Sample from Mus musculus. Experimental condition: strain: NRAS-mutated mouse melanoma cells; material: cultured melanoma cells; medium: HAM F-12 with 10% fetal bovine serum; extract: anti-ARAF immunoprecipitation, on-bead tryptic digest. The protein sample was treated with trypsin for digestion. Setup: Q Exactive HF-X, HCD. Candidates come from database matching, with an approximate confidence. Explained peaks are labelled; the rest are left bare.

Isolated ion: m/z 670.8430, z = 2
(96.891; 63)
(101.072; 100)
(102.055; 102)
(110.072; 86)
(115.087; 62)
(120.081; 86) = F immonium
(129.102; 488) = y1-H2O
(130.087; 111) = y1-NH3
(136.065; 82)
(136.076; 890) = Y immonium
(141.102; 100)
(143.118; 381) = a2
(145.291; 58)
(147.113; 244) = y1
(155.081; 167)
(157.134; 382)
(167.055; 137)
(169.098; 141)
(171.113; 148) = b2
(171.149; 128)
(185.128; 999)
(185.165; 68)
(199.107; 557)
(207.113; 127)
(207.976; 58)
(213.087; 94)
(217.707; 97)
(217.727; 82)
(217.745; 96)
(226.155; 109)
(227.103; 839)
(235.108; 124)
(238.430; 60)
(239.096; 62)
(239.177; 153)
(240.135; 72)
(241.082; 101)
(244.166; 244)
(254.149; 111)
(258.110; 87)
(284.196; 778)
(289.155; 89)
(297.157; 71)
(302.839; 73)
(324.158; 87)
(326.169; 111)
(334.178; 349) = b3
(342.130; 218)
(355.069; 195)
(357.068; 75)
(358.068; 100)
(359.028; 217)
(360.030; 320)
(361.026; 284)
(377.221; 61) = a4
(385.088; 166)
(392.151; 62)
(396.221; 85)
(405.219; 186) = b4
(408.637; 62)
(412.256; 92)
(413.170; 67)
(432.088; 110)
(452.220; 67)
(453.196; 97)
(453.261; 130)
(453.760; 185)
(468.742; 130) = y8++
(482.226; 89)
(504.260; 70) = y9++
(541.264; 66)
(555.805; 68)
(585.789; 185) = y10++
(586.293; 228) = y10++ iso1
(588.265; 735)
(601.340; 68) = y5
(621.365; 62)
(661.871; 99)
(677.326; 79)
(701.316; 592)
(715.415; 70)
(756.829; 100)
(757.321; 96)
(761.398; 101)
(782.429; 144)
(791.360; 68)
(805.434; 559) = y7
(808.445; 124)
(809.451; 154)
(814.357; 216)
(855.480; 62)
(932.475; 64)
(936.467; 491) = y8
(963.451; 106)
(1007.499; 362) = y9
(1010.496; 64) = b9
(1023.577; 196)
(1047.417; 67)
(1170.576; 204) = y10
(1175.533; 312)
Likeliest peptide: GIYAMGFNRPSK
Posterior probability: 95%
Mods: none | Calculated monoisotopic mass: 1339.6707 Da | Precursor error: +0.6 ppm | Explained intensity: 29% | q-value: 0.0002 | Taxon: Mus musculus | Observed mass: 1339.671 Da | Order not fixed by the main ion series: G1-I2, G6-F7, N8-R9, P10-S11